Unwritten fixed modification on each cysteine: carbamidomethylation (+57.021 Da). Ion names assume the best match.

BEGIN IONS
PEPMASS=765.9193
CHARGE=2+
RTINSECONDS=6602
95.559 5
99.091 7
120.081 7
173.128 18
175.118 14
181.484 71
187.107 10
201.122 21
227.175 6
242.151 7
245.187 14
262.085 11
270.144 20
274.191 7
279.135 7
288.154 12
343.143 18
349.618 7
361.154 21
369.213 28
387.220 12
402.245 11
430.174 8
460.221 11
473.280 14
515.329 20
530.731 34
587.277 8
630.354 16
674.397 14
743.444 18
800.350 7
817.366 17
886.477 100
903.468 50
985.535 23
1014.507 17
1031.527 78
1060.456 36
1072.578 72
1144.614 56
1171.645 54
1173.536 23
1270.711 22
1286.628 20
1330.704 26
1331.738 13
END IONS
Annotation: 175.118 y1, 274.191 y2, 402.245 y3, 515.329 y4, 630.354 y5, 743.444 y6, 903.468 y7, 1031.527 y8, 1144.614 y9, 1330.704 y11, 201.122 b2, 288.154 b3, 387.220 b4, 1014.507 y8-NH3, 270.144 b3-H2O, 369.213 b4-H2O, 173.128 a2
Proposed sequence: SISVLQCLDIQVR
Probability correct: 99%
Modifications: only the fixed ones | Precursor mass error: +0.3 ppm | Bond coverage: 11 of 12 | Protein's organism: Homo sapiens | Precursor neutral mass: 1529.824 Da

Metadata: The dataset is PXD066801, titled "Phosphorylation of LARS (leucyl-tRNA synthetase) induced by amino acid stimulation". Taxonomy: Homo sapiens. The sample: strain: HEK293T; material: cells; genotype: overexpression of FLAG-tagged LARS; extract: anti-FLAG affinity purification, in-gel digest of LARS band. Proteolysis: trypsin. The instrument in this experiment was Orbitrap Eclipse.